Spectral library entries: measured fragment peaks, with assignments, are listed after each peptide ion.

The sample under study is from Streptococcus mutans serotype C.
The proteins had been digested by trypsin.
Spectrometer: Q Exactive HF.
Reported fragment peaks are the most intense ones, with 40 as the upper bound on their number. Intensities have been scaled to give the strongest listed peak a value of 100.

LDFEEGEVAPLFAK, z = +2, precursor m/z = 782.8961
110.071 / 4
120.081 / 100 = immonium F
129.102 / 10 = y1-H2O
136.075 / 4
147.112 / 8 = y1
183.112 / 6
183.148 / 7 = PL-CO internal
187.071 / 6 = EG internal
201.123 / 12 = a2
211.143 / 14 = PL internal
218.149 / 12 = y2
223.154 / 5
229.117 / 30 = b2
235.106 / 15 = DF-CO internal
249.122 / 20 = FE-CO internal
259.090 / 7 = EE internal
263.102 / 9 = DF internal
277.117 / 26 = FE internal
286.137 / 4 = GEV internal
316.113 / 6 = EEG internal
330.180 / 5
358.212 / 14 = PLF internal
365.217 / 24 = y3
376.185 / 13 = b3
392.143 / 9 = DFE internal
401.254 / 5
406.159 / 8 = FEE internal
429.249 / 14 = APLF internal
501.313 / 7
505.225 / 6 = b4
575.353 / 87 = y5
646.390 / 40 = y6
745.460 / 24 = y7
793.417 / 6
874.507 / 8 = y8
908.443 / 6
931.521 / 45 = y9
1042.554 / 6 = y10-H2O
1060.563 / 31 = y10
1189.606 / 12 = y11
P(correct): 99%

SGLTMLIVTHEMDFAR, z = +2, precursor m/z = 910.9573
129.103 / 18
136.076 / 21
173.129 / 46 = VT-CO internal
175.119 / 22 = y1
201.124 / 31 = VT internal
215.140 / 24 = LT internal
228.135 / 28
229.101 / 32
243.134 / 29
303.696 / 16
316.125 / 24
341.183 / 23 = b4-H2O
374.241 / 21
393.223 / 34 = y3
472.220 / 27 = b5-H2O
490.233 / 21 = b5
577.279 / 22
585.306 / 23 = b6-H2O
603.318 / 20 = b6
768.334 / 18 = y6
868.392 / 23
882.418 / 32
905.399 / 44 = y7
963.487 / 35
981.478 / 16
989.484 / 19
1006.442 / 78 = y8
1052.523 / 42
1095.523 / 19
1105.509 / 100 = y9
1123.550 / 28
1136.554 / 20
1196.577 / 41
1218.593 / 78 = y10
1219.614 / 30
1251.613 / 68
1331.676 / 47 = y11
1359.632 / 35
1364.691 / 28
1462.702 / 23
P(correct): 99%

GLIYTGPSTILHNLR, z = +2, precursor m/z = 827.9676
120.081 / 28
129.102 / 84
130.086 / 10
136.076 / 35 = immonium Y
143.118 / 9 = a2
147.113 / 21
171.112 / 22 = b2
185.164 / 11
204.083 / 6
216.264 / 43
216.290 / 12
218.150 / 8
229.119 / 7
231.150 / 7
239.174 / 8
276.172 / 7
284.196 / 46 = b3
305.181 / 12
311.173 / 6
392.142 / 13
402.245 / 7 = y3
405.218 / 7
493.244 / 20
539.306 / 12 = y4
554.319 / 11 = y10^2+
564.281 / 21
652.384 / 31 = y5
686.367 / 8 = y12^2+
765.470 / 8 = y6
817.414 / 34
818.430 / 10
932.453 / 11
1029.472 / 24
1050.596 / 70 = y9
1088.536 / 9
1107.625 / 100 = y10
1208.675 / 66 = y11
1256.595 / 10
1371.720 / 36 = y12
P(correct): 99%

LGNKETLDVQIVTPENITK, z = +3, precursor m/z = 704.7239
147.112 / 20 = y1
175.119 / 8
185.165 / 8 = IV-CO internal
187.143 / 68 = TL-CO internal
199.108 / 7 = TP internal
201.122 / 18 = VT internal
204.134 / 8
213.159 / 8 = IV internal
215.138 / 8 = TL internal
217.172 / 12
217.196 / 18
228.134 / 9 = VQ internal
248.161 / 19 = y2
262.149 / 7
303.646 / 7
341.145 / 26 = PEN internal
351.195 / 9 = y6^2+
436.228 / 16 = b8^2+
442.192 / 8 = TPEN internal
454.227 / 15 = PENI internal
475.285 / 21 = y4
494.276 / 18
555.276 / 20 = PENIT internal
561.336 / 20
701.380 / 100 = y6
747.411 / 18
756.422 / 9 = b7
758.389 / 9
802.430 / 81 = y7
834.443 / 39
871.451 / 58 = b8
901.495 / 61 = y8
931.468 / 10
949.471 / 75
970.525 / 34 = b9
1014.583 / 35 = y9
1098.576 / 44 = b10
1119.584 / 15
1163.546 / 7
1234.596 / 9
P(correct): 99%